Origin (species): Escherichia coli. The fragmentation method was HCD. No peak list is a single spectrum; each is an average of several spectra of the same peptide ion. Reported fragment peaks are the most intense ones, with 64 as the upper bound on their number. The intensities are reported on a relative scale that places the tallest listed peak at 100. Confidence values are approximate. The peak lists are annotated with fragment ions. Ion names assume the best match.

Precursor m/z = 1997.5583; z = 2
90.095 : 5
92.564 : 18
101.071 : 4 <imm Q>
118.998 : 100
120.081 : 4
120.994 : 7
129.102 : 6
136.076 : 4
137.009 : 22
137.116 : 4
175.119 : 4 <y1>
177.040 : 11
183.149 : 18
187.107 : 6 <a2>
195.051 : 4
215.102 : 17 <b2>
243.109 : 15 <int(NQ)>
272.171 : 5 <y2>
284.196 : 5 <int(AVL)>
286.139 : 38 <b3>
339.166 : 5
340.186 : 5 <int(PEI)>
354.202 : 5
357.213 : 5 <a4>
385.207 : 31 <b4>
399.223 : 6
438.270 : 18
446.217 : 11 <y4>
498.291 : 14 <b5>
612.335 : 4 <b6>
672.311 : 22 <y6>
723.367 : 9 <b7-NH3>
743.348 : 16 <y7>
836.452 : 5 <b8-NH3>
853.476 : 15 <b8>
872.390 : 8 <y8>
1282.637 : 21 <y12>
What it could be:
1) DVAVLNQLPLVEPEIVPVGATIDDTLPITVEAPEACPR - 0.90
Chemical formula: C178H293N43O58S; Share of listed intensity explained: 52%; Bonds covered: 13 of 37; Stretches of unproven order: D1-V2, Q7-L8, P9-L26, P27-V30, P33-E34, A35-C36